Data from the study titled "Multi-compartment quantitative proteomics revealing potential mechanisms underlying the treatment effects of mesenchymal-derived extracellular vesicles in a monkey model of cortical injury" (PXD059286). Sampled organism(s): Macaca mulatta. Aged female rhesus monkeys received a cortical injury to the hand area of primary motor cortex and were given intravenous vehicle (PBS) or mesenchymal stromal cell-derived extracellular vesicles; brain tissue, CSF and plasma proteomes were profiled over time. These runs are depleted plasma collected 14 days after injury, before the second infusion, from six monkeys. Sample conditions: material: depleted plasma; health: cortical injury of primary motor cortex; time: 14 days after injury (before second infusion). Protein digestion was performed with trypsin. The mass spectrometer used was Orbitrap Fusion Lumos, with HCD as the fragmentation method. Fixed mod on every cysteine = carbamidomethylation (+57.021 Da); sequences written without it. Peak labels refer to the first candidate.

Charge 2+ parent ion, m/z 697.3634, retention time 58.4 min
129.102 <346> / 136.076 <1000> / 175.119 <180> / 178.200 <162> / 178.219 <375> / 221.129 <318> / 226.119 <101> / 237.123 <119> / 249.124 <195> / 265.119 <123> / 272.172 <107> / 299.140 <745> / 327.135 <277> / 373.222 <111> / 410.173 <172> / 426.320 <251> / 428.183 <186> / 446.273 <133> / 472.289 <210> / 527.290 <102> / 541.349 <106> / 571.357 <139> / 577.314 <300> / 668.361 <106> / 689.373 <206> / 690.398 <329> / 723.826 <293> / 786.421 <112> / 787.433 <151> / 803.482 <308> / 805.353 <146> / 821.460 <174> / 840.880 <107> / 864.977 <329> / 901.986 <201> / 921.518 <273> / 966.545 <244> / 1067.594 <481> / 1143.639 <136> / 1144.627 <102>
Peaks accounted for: 446.273 y4 | 577.314 y5 +M | 690.398 y6 +I | 803.482 y7 +L | 966.545 y8 +Y | 1067.594 y9 +T | 327.135 b2 +YY | 428.183 b3 +T | 129.102 y1-H2O | 410.173 b3-H2O | 299.140 a2 | 237.123 internal-YT-CO | 265.119 internal-YT | 136.076 immonium Y
Possible peptides:
  YYTYLIMNKGK 0.99
Mods: none | Chemical formula: C66H100N14O17S | Monoisotopic mass: 1392.7112 Da | Explained intensity: 50% | Cleavages seen: 6 of 10 | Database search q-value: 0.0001 | Order not shown by the fragments: N8-K11